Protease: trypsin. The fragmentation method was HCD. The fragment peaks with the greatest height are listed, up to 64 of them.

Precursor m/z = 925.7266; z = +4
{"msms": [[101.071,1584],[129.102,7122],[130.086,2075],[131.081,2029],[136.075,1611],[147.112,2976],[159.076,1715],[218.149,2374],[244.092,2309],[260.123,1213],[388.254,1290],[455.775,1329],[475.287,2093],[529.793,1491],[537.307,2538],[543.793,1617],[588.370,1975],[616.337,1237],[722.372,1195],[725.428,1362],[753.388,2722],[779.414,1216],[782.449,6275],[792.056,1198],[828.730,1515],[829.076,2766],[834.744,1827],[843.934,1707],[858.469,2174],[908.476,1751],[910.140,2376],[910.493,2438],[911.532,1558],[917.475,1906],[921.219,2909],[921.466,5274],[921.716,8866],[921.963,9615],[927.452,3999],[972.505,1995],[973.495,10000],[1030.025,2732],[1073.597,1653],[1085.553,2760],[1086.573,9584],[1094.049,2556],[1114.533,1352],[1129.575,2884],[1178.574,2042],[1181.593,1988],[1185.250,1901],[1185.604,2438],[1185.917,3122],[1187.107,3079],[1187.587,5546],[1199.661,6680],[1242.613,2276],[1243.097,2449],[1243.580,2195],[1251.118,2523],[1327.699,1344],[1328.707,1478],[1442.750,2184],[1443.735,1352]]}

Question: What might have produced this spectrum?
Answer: SATVTRLEDLLQDAQDEKEQLNEYKGHLSGLAK - 0.99

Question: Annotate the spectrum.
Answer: 973.495 is b9; 921.963 is precursor-NH3++++ 13C2; 1086.573 is b10; 921.716 is precursor-NH3++++ 13C; 129.102 is y1-H2O; 1199.661 is b11; 782.449 is y8; 921.466 is precursor-NH3++++; 147.112 is y1; 921.219 is precursor-H2O++++; 1129.575 is y20++; 1085.553 is y19-NH3++; 1030.025 is y18++; 753.388 is y20+++; 1094.049 is y19++; 537.307 is y10++; 1251.118 is y22++; 1185.604 is y11-NH3; 218.149 is y2; 244.092 is internal-QD; 1242.613 is y22-NH3++; 1442.750 is b13; 858.469 is b8; 475.287 is y5; 130.086 is y1-NH3; 1178.574 is y21-NH3++; 131.081 is a2; 972.505 is y17++; 588.370 is y6; 1185.250 is b32+++; 159.076 is b2; 843.934 is y15++; 1073.597 is y10; 543.793 is b10++; 136.075 is Imm-Y; 101.071 is Imm-Q; 1328.707 is b12 13C; 725.428 is y7; 1327.699 is b12; 455.775 is y9++; 388.254 is y4; 616.337 is b6; 779.414 is y14++; 260.123 is b3